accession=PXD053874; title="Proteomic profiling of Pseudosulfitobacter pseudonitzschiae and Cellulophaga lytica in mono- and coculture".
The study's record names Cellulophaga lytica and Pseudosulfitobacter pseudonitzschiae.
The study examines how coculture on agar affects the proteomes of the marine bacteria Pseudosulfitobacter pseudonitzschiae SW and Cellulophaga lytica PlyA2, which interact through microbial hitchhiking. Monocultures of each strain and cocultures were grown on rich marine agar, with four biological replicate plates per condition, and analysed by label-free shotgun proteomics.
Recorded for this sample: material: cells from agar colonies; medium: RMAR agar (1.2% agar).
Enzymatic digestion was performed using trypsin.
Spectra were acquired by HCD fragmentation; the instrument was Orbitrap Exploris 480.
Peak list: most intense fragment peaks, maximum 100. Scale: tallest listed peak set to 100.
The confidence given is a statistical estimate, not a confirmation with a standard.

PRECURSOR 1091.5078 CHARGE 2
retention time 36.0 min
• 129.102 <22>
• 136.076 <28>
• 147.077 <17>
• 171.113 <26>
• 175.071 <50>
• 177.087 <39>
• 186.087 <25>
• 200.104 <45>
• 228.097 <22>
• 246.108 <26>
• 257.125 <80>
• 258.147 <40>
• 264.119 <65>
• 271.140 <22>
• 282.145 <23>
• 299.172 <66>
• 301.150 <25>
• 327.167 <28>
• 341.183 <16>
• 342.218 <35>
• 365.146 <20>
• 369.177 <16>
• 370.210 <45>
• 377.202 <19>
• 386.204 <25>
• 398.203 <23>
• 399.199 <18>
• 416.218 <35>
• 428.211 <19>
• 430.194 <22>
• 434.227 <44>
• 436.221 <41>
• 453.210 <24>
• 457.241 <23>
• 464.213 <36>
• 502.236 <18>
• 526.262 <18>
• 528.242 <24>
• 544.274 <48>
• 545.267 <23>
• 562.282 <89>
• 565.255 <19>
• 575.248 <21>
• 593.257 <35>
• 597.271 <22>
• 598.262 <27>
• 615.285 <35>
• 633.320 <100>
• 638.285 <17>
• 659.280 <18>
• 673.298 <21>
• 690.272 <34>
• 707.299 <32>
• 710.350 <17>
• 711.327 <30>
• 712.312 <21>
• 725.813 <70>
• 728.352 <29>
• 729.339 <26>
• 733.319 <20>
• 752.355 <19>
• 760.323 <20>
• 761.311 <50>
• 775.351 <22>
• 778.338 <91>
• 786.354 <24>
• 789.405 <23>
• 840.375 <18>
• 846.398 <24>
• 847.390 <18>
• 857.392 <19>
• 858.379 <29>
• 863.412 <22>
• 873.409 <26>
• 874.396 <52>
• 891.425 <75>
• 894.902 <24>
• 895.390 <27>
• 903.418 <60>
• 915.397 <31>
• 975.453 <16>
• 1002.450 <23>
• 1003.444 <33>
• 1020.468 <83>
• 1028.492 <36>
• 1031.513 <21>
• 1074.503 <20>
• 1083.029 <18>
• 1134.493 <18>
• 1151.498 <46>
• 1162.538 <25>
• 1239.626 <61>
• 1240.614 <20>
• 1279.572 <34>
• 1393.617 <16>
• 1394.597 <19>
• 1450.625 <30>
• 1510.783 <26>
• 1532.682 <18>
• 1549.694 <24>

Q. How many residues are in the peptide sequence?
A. Its length is 22 residues.

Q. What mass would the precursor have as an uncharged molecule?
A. 2181.001 Da, obtained as 2 × (m/z − 1.00728).

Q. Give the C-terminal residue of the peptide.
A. A (alanine).

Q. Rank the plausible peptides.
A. YSGGVENALEMQNGVAQGLSSA (confident, 99%)

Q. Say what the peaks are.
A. y2 = 177.087, y3 = 264.119, y4 = 377.202, y5 = 434.227, y6 = 562.282, y7 = 633.320, y9 = 789.405, y11 = 1031.513, b4 = 365.146, b5 = 464.213, b6 = 593.257, b7 = 707.299, b8 = 778.338, b9 = 891.425, b10 = 1020.468, b11 = 1151.498, b12 = 1279.572, b13 = 1393.617, b14 = 1450.625, b15 = 1549.694, y3-H2O = 246.108, y5-H2O = 416.218, y6-H2O = 544.274, b6-H2O = 575.248, b7-NH3 = 690.272, b8-H2O = 760.323, b8-NH3 = 761.311, b9-H2O = 873.409, b9-NH3 = 874.396, b10-H2O = 1002.450, b10-NH3 = 1003.444, b15-NH3 = 1532.682, a5 = 436.221, internal-SS-CO = 147.077, internal-VA = 171.113, internal-SS = 175.071, internal-NA = 186.087, internal-AQ = 200.104, internal-AQG = 257.125, internal-NGV = 271.140, internal-NAL = 299.172, internal-SGGV = 301.150, internal-AQGL = 370.210, internal-QGLS = 386.204, internal-QNGV = 399.199, internal-ENAL = 428.211, internal-LEMQ = 502.236, immonium Y = 136.076

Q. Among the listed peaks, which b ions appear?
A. b4, b5, b6, b7, b8, b9, b10, b11, b12, b13, b14 and b15.

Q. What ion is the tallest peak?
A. m/z 633.320 is identified as y7, representing the last 7 residues (AQGLSSA), charge 1+.

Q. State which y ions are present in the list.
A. y2, y3, y4, y5, y6, y7, y9 and y11.